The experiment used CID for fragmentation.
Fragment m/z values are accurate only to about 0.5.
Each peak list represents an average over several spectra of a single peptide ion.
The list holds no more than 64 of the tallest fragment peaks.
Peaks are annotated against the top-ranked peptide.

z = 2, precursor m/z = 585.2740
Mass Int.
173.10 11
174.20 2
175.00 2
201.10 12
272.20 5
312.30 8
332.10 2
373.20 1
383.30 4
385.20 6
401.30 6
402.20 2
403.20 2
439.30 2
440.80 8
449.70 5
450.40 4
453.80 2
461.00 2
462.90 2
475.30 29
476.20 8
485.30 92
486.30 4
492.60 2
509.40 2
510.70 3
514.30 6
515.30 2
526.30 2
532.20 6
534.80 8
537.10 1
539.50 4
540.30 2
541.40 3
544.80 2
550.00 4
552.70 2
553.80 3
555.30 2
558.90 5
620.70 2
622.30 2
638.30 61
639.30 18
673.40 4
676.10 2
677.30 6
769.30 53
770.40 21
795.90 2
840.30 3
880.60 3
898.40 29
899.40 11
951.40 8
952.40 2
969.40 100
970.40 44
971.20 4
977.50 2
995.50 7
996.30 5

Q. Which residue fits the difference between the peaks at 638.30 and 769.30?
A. The spacing comes out at 131.00. That corresponds to methionine (M), residue mass 131.04.

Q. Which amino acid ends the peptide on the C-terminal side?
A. R, arginine.

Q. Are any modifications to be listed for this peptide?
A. No, none.

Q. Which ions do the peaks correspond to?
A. 175.00 -> y1 +R; 312.30 -> y2 +H; 475.30 -> y3 +Y; 638.30 -> y4 +Y; 769.30 -> y5 +M; 385.20 -> y5(2+); 898.40 -> y6 +E; 449.70 -> y6(2+); 969.40 -> y7 +A; 485.30 -> y7(2+); 534.80 -> y8(2+) +V; 201.10 -> b2 +TV; 272.20 -> b3 +A; 401.30 -> b4 +E; 532.20 -> b5 +M; 995.50 -> b8 +YYH; 440.80 -> y6-H2O(2+); 951.40 -> y7-H2O; 383.30 -> b4-H2O; 514.30 -> b5-H2O; 677.30 -> b6-H2O; 840.30 -> b7-H2O; 173.10 -> a2; 402.20 -> b4+i; 476.20 -> y3+i; 515.30 -> b5-H2O+i; 639.30 -> y4+i; 770.40 -> y5+i; 899.40 -> y6+i; 970.40 -> y7+i

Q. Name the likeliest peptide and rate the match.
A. TVAEMYYHR
Estimated confidence: near certain, 99%
Alternative assignments: none close

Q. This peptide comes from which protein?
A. 5-amino-6-(5-phospho-D-ribitylamino)uracil phosphatase YbjI (ybjI, P75809), residues 124 to 132.

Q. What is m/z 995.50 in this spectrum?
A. Ion b8 is the peak at m/z 995.50: the first 8 residues (TVAEMYYH), charge 1+.

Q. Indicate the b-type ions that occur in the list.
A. b2, b3, b4, b5 and b8.